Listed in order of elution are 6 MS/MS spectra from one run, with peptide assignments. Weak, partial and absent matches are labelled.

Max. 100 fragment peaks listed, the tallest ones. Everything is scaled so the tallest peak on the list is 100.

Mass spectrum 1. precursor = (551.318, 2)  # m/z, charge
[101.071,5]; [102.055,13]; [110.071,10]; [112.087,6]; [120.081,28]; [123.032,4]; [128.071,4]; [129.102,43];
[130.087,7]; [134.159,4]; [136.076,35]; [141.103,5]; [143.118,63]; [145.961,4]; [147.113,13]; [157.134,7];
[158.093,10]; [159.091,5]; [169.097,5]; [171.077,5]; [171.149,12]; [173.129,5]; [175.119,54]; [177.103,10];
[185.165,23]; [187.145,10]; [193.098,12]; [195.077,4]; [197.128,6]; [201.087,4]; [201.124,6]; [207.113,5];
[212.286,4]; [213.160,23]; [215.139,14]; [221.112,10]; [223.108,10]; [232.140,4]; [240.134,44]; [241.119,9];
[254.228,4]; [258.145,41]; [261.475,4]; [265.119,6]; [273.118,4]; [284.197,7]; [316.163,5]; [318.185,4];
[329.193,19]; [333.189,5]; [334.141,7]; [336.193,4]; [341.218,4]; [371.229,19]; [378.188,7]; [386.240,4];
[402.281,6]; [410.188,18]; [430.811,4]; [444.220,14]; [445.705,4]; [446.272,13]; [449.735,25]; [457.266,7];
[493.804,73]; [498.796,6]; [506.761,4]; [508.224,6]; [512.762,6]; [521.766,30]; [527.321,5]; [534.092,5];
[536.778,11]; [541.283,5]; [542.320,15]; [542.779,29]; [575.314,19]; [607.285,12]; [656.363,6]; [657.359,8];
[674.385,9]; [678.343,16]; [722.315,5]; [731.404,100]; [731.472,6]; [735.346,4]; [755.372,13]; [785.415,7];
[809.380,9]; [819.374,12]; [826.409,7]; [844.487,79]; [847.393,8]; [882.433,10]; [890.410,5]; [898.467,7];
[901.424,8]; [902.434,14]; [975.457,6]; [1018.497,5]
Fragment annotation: no ion series assigned
Best candidate: no confident match

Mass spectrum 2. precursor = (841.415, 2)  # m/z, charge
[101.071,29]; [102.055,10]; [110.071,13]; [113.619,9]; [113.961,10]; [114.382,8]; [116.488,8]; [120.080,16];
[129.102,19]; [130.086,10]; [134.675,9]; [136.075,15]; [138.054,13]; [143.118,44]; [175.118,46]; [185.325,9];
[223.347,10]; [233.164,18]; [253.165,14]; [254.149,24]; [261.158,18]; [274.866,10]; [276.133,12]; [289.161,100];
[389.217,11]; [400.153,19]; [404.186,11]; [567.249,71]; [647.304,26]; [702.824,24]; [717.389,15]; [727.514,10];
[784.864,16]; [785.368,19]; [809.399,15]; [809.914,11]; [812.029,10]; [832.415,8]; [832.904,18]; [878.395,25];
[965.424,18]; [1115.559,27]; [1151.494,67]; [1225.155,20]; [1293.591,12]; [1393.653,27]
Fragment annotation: 175.118 (y1), 289.161 (y3), 404.186 (y4), 567.249 (y5), 878.395 (y8), 965.424 (y9), 1151.494 (y11), 1293.591 (y12), 647.304 (y12++), 784.864 (y14++), 261.158 (b2), 389.217 (b3), 717.389 (b6), 1115.559 (b10), 1393.653 (b12), 702.824 (y13-NH3++), 233.164 (a2), 832.904 (precursor-NH3++), 276.133 (int(FQ)), 101.071 (immonium Q), 102.055 (immonium E), 120.080 (immonium F), 136.075 (immonium Y), 785.368 (y14++ iso1)
Best candidate: IFQK[Methyl]GESPVDYDGGR
Posterior probability: 90%
PTMs: methylation on K4
Source protein: Protein disulfide-isomerase A6 (PDIA6, Q15084)
Position in protein: 242-256

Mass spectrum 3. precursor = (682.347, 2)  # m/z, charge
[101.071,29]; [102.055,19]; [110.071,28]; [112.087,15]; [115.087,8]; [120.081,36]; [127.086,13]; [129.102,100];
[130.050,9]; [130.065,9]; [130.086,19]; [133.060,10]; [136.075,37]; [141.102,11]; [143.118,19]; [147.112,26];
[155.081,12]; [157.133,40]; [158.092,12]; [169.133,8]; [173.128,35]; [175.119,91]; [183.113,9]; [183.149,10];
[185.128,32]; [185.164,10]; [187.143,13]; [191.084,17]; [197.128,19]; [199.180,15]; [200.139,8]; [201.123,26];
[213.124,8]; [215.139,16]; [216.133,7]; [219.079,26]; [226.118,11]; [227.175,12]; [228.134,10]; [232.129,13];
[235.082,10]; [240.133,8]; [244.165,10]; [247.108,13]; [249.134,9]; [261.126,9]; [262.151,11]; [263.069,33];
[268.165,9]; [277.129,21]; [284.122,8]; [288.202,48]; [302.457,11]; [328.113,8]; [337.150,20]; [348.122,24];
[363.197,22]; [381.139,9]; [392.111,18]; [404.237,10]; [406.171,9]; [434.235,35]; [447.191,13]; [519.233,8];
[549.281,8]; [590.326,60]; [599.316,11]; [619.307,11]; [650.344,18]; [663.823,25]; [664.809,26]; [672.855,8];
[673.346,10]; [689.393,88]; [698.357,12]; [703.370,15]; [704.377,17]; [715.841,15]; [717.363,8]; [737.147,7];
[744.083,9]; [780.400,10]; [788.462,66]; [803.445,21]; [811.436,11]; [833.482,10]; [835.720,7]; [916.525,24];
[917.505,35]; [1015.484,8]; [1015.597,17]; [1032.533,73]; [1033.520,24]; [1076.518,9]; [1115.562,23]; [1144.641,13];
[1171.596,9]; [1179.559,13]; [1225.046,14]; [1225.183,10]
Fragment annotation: 175.119 (y1), 262.151 (y2), 363.197 (y3), 434.235 (y4), 590.326 (y5), 689.393 (y6), 788.462 (y7), 917.505 (y8), 1032.533 (y9), 1179.559 (y10), 185.128 (b2), 447.191 (b4), 158.092 (y1-NH3), 1115.562 (y10-CH4SO), 268.165 (b3-CH4SO), 157.133 (a2), 650.344 (precursor-CH4SO++), 673.346 (precursor-H2O++), 392.111 (int(M[Oxidation]DE)), 102.055 (immonium E), 112.087 (immonium R-NH3)
Best candidate: ALM[Oxidation]DEVVK[Formyl]ATSR
Posterior probability: 90%
PTMs: oxidation on M3 and formylation on K8
Source protein: Phosphoglycerate kinase 1 (PGK1, P00558)
Position in protein: 354-365

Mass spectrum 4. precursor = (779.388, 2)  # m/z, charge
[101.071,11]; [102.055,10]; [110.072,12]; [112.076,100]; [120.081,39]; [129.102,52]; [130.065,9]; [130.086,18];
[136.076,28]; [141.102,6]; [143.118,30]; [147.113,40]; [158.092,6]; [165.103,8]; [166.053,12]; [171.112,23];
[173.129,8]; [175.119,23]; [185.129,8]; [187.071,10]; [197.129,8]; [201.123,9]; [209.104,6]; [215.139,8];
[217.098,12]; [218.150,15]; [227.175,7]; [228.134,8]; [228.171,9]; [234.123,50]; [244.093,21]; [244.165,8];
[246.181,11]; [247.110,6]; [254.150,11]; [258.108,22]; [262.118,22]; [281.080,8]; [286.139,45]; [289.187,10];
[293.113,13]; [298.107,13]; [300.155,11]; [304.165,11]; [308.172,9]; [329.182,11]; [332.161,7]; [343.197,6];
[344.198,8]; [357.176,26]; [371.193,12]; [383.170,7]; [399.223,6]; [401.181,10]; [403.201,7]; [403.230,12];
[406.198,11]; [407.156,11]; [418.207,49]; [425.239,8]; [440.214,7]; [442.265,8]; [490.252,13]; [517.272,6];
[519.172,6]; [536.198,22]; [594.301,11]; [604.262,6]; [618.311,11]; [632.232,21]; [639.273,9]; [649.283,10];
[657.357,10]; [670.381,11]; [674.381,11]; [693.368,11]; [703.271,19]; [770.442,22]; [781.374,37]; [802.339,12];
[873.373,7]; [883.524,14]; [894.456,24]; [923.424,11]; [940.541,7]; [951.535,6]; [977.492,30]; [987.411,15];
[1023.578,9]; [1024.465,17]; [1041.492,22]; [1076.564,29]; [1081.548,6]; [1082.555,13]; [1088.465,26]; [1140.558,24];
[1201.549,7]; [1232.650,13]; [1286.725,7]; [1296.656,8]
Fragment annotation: 147.113 (y1), 246.181 (y2), 490.252 (y4), 618.311 (y5), 781.374 (y6), 894.456 (y7), 1041.492 (y8), 1140.558 (y9), 1296.656 (y10), 262.118 (b2), 418.207 (b3), 517.272 (b4), 129.102 (y1-H2O), 130.086 (y1-NH3), 228.171 (y2-H2O), 977.492 (y8-CH4SO), 1024.465 (y8-NH3), 1076.564 (y9-CH4SO), 1232.650 (y10-CH4SO), 401.181 (b3-NH3), 923.424 (b7-NH3), 234.123 (a2), 403.201 (int(K[Formyl]VM[Oxidation])), 407.156 (int(YQD)), 536.198 (int(YQDE)), 101.071 (immonium Q), 102.055 (immonium E), 120.081 (immonium F), 136.076 (immonium Y)
Best candidate: NFK[Formyl]VM[Oxidation]IYQDEVK
Posterior probability: 90%
PTMs: formylation on K3 and oxidation on M5
Source protein: Caveolae-associated protein 1 (CAVIN1, Q6NZI2)
Position in protein: 150-161

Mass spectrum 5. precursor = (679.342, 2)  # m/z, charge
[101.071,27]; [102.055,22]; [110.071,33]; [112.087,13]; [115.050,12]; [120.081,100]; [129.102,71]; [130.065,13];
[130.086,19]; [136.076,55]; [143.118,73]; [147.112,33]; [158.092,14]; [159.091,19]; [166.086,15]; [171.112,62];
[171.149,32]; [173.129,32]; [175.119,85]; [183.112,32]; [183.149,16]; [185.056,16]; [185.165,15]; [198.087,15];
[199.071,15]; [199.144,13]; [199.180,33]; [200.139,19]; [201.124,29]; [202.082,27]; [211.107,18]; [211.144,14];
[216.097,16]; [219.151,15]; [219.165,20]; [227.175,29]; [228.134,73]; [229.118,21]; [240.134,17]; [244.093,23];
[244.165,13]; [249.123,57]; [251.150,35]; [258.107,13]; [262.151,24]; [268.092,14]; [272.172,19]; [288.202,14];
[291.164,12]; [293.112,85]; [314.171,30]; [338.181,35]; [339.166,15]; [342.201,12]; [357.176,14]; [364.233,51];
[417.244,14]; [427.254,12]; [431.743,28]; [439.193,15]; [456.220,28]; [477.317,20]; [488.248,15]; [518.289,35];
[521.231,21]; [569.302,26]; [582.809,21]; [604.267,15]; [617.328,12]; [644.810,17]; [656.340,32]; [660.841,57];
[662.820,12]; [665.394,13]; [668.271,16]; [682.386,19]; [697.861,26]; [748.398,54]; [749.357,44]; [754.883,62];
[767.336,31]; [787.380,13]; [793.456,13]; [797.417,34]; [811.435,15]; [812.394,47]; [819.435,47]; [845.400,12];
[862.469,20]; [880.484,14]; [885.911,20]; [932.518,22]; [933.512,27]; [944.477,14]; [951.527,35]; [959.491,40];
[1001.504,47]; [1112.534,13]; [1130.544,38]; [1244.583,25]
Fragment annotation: 147.112 (y1), 456.220 (y4), 569.302 (y5), 682.386 (y6), 797.417 (y7), 944.477 (y8), 1001.504 (y9), 1130.544 (y10), 1244.583 (y11), 228.134 (b2), 357.176 (b3), 129.102 (y1-H2O), 130.086 (y1-NH3), 439.193 (y4-NH3), 1112.534 (y10-H2O), 211.107 (b2-NH3), 339.166 (b3-H2O), 200.139 (a2), 342.201 (int(DLL)), 364.233 (int(LLH)), 102.055 (immonium E), 110.071 (immonium H), 120.081 (immonium F)
Best candidate: INEGFDLLHS[Formyl]GK
Posterior probability: 50%
Runners-up: INEGFDLLHSGK[Formyl] (15%)

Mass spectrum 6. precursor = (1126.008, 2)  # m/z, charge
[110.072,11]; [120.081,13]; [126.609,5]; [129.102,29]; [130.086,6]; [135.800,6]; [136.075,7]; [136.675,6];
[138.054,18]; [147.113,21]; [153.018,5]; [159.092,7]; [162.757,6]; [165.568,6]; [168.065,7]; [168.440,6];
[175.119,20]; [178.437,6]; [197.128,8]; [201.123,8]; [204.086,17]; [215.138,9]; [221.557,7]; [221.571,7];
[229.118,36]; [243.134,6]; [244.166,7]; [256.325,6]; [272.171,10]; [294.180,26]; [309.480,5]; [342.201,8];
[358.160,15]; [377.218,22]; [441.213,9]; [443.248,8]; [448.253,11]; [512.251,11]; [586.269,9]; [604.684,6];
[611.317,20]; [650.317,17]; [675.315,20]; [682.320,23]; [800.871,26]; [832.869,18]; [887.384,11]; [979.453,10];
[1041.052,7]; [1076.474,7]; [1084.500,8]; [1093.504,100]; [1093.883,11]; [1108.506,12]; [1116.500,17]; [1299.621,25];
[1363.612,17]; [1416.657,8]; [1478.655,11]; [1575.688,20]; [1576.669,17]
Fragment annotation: 147.113 (y1), 294.180 (y2), 441.213 (y3), 512.251 (y4), 675.315 (y5), 682.320 (y12++), 1478.655 (y13), 832.869 (y14++), 229.118 (b2), 342.201 (b3), 586.269 (b5), 887.384 (b7), 1575.688 (b14), 129.102 (y1-H2O), 130.086 (y1-NH3), 377.218 (y3-CH4SO), 448.253 (y4-CH4SO), 611.317 (y5-CH4SO), 1299.621 (y12-CH4SO), 650.317 (y12-CH4SO++), 800.871 (y14-CH4SO++), 201.123 (a2), 1093.504 (precursor-CH4SO++), 1116.500 (precursor-H2O++), 358.160 (int(LED)), 120.081 (immonium F), 136.075 (immonium Y), 159.092 (immonium W)
Best candidate: VELEDWN[Deamidated]GRTSTADYAM[Oxidation]FK picked at isotope +1
Posterior probability: 90%
PTMs: deamidation on N7 and oxidation on M17
Source protein: Fibrinogen gamma chain (FGG, P02679)
Position in protein: 274-292

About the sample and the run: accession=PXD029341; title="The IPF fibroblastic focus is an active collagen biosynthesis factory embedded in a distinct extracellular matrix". The sample under study is from Homo sapiens. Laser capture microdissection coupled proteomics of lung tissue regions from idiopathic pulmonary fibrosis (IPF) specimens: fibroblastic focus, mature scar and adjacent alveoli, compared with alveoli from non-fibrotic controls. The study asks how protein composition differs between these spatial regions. Recorded for this sample: material: lung tissue, laser capture microdissected; clinical group: non-fibrotic control. Proteins were cut into peptides with trypsin. Fragmentation was carried out by HCD, with Q Exactive HF as the instrument.